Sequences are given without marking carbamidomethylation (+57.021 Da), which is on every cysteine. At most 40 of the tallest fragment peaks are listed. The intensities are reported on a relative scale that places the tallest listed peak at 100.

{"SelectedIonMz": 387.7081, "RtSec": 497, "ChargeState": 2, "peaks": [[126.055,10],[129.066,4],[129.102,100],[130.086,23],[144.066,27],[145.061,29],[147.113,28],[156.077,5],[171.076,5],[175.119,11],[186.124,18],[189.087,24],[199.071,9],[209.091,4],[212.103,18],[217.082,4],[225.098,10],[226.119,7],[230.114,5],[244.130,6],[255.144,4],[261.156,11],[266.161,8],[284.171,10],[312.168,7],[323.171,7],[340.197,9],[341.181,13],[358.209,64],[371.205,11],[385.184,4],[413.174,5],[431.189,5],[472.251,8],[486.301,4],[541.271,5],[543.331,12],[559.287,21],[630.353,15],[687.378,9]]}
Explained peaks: 147.113 is y1, 261.156 is y2, 358.209 is y3, 486.301 is y4, 543.331 is y5, 630.353 is y6, 687.378 is y7, 145.061 is b2, 129.102 is y1-H2O, 130.086 is y1-NH3, 244.130 is y2-NH3, 340.197 is y3-H2O, 341.181 is y3-NH3
Likeliest peptide: SGSGKPNK
P(correct): 0.99
Theoretical neutral mass: 773.4032 Da
Intensity explained: 56%
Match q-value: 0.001
Protein's organism: Proteus mirabilis

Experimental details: The study covers Candida albicans and Proteus mirabilis HI4320. Conditions of this sample: strain: HI4320; medium: KBM cell culture medium; treatment: none (unconditioned medium); time: 5 h. The protease here was trypsin. These spectra were measured on Q Exactive HF.